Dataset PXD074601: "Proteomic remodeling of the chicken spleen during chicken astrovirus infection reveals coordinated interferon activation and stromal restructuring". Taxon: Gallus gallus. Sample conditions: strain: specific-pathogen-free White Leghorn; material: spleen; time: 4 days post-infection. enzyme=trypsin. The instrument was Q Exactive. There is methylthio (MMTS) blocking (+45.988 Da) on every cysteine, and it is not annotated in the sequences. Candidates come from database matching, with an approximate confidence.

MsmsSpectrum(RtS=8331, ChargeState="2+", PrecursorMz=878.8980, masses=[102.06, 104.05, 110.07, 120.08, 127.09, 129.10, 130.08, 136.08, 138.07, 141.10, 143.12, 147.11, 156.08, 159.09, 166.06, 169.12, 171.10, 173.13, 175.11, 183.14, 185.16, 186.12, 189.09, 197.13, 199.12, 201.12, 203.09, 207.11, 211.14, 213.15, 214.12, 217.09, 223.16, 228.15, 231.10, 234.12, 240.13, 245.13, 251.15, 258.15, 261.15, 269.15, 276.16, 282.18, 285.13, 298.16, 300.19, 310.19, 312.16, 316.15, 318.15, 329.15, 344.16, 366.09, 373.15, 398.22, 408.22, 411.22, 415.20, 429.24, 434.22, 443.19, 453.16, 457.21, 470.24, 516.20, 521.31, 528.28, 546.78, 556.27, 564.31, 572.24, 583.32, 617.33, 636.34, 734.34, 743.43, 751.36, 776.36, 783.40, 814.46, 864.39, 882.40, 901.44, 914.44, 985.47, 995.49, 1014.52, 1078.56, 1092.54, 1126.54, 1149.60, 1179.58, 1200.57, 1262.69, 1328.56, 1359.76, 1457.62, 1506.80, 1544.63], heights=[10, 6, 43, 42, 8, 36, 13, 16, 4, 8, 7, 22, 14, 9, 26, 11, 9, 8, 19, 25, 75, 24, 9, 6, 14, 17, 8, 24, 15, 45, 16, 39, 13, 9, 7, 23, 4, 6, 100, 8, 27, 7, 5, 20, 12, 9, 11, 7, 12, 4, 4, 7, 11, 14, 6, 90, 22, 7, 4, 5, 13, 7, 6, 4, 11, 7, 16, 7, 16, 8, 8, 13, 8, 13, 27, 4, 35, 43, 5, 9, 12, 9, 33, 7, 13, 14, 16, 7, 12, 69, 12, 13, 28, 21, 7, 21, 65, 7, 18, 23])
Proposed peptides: {"VLSECSPLMN[Deamidated]DIFNK": "99%"}
Mods: deamidation on N10
Theoretical neutral mass: 1755.7882 Da
Mass error: -3.8 ppm
Explained intensity: 27%
Cleavages seen: 12 of 14
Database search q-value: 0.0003
Measured neutral mass: 1755.781 Da
Residues the ladder does not order: V1-L2, F13-N14
Peaks accounted for: y1 = 147.11; y3 = 408.22; y4 = 521.31; y5 = 636.34; y6 = 751.36; y7 = 882.40; y8 = 995.49; y9 = 1092.54; y9^2 = 546.78; y10 = 1179.58; y11 = 1328.56; y12 = 1457.62; y13 = 1544.63; b3 = 300.19; b4 = 429.24; y6-NH3 = 734.34; y7-H2O = 864.39; b3-H2O = 282.18; b4-H2O = 411.22; int(PLMN[Deamidated]) = 457.21; int(PLMN[Deamidated]D) = 572.24; E immonium = 102.06; M immonium = 104.05; F immonium = 120.08